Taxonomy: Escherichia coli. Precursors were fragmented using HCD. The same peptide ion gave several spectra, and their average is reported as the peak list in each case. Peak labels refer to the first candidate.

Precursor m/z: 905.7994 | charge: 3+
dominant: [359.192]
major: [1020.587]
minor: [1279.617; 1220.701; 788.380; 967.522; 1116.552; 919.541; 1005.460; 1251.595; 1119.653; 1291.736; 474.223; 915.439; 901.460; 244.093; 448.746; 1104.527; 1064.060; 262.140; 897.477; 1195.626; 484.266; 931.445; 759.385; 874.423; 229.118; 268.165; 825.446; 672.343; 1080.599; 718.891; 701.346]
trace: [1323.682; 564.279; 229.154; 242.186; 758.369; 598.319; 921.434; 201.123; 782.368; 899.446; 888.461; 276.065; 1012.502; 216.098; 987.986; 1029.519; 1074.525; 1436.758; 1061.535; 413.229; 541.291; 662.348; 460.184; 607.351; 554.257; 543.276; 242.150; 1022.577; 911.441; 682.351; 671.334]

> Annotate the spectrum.
y2 +KD at 262.140 | y3 +P at 359.192 | y4 +D at 474.223 | y6 +NL at 701.346 | y7 +S at 788.380 | y8 +L at 901.460 | y9 +Q at 1029.519 | y10 +S at 1116.552 | y11 +Y at 1279.617 | b8 at 825.446 | b8^2 at 413.229 | b9^2 +A at 448.746 | b10 +A at 967.522 | b10^2 at 484.266 | b11 +L at 1080.599 | b12 +D at 1195.626 | b12^2 at 598.319 | b13 +Q at 1323.682 | b13^2 at 662.348 | b14 +L at 1436.758 | b14^2 at 718.891 | y9-NH3 at 1012.502 | b3-H2O at 268.165 | b17-NH3^2 at 899.446 | int. LS at 201.123 | int. SQ at 216.098 | int. LD at 229.118 | int. QL at 242.150 | int. LK at 242.186 | int. DQ at 244.093 | int. PEGQAA at 554.257

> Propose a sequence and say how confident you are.
ATLKPEGQAALDQLYSQLSNLDPKD
Match probability: 99%

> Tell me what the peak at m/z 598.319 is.
You are looking at b12^2 at m/z 598.319, which corresponds to the first 12 residues (ATLKPEGQAALD), charge 2+.